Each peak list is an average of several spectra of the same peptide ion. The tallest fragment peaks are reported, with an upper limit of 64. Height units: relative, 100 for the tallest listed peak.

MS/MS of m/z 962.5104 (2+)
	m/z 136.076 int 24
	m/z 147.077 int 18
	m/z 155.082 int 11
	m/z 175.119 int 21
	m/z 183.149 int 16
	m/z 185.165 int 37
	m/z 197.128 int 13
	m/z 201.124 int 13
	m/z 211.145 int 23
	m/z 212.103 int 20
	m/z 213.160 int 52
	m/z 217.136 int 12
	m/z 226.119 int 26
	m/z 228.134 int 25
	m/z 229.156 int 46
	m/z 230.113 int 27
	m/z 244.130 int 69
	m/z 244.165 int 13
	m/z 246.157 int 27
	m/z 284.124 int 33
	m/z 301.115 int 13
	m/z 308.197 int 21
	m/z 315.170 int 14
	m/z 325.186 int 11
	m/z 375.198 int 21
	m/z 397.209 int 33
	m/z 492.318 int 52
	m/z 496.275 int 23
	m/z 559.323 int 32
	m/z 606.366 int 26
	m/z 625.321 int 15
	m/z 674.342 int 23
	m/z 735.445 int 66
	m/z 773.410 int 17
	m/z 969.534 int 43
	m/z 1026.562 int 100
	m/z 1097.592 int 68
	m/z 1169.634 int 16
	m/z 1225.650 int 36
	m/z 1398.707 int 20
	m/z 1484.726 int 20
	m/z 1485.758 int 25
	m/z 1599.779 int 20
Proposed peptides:
1. LVINSGN[Deamidated]GAAGPVVDAIEAR (high, 95%)
PTMs: deamidation on N7
Source protein: Phosphomannomutase (manB, P24175)
Protein's organism: Escherichia coli
Residues whose order the peaks leave open: L1-V2, I3-N4, S5-N7, G8-A9, P12-V13, A16-I17
Fragment annotation: y_1 at 175.119, y_2 at 246.157, y_3 at 375.198, y_5 at 559.323, y_6 at 674.342, y_7 at 773.410, y_9 at 969.534, y_10 at 1026.562, y_11 at 1097.592, y_13 at 1225.650, y_16 at 1484.726, b_2 at 213.160, a_2 at 185.165, int(GP) at 155.082, int(PV) at 197.128, int(AGP) at 226.119, int(IN) at 228.134, int(GN[Deamidated]GA) at 301.115, int(INS) at 315.170, int(AGPV) at 325.186

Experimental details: Organism(s): Escherichia coli. Fragmented using HCD.